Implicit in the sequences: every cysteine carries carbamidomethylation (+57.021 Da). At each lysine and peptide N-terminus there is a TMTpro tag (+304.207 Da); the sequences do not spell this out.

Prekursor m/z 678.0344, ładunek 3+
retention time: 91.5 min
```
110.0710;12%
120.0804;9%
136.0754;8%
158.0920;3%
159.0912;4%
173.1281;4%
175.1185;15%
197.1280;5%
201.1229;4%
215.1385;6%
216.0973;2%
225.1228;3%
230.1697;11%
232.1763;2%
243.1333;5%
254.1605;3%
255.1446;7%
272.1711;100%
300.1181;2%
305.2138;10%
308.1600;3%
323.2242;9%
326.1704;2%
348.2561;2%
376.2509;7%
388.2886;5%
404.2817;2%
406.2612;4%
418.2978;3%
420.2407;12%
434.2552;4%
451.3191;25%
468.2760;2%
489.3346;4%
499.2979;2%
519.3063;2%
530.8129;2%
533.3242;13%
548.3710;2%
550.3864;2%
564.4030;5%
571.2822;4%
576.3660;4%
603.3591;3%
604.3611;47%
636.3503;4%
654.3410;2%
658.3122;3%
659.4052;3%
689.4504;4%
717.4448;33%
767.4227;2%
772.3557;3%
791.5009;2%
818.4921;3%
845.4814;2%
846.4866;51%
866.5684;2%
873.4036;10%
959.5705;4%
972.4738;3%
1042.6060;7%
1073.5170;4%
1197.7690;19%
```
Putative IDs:
- DIALEITVTNSPSDPR, probability 99%
Chemical formula: C81[13C]7H147N21[15N]2O31
Mass error: +0.2 ppm
Matched intensity: 68%
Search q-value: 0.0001
Residues the ladder does not order: P12-D14
Fragment ions:
```
110.0710;12% none
120.0804;9% none
136.0754;8% none
158.0920;3% y1-NH3
159.0912;4% none
173.1281;4% TV-CO internal
175.1185;15% y1
197.1280;5% IT-H2O internal
201.1229;4% TV internal
215.1385;6% IT internal
216.0973;2% TN internal
225.1228;3% LE-H2O internal
230.1697;11% none
232.1763;2% none
243.1333;5% LE internal
254.1605;3% y2-H2O
255.1446;7% y2-NH3
272.1711;100% y2
300.1181;2% PSD internal
305.2138;10% cleaved tag
308.1600;3% none
323.2242;9% none
326.1704;2% none
348.2561;2% none
376.2509;7% none
388.2886;5% none
404.2817;2% none
406.2612;4% none
418.2978;3% none
420.2407;12% b1
434.2552;4% none
451.3191;25% none
468.2760;2% none
489.3346;4% none
499.2979;2% none
519.3063;2% none
530.8129;2% none
533.3242;13% b2
548.3710;2% none
550.3864;2% none
564.4030;5% none
571.2822;4% y5
576.3660;4% a3
603.3591;3% none
604.3611;47% b3
636.3503;4% none
654.3410;2% none
658.3122;3% y6
659.4052;3% none
689.4504;4% a4
717.4448;33% b4
767.4227;2% none
772.3557;3% y7
791.5009;2% none
818.4921;3% a5
845.4814;2% none
846.4866;51% b5
866.5684;2% none
873.4036;10% y8
959.5705;4% b6
972.4738;3% y9
1042.6060;7% b7-H2O
1073.5170;4% y10
1197.7690;19% none
```

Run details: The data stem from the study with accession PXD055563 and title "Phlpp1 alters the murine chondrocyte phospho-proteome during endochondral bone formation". This sample is of Mus musculus origin. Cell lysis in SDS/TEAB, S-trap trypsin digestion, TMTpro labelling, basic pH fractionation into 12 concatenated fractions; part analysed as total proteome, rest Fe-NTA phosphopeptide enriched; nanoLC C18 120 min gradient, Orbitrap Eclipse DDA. Protein cleavage by trypsin.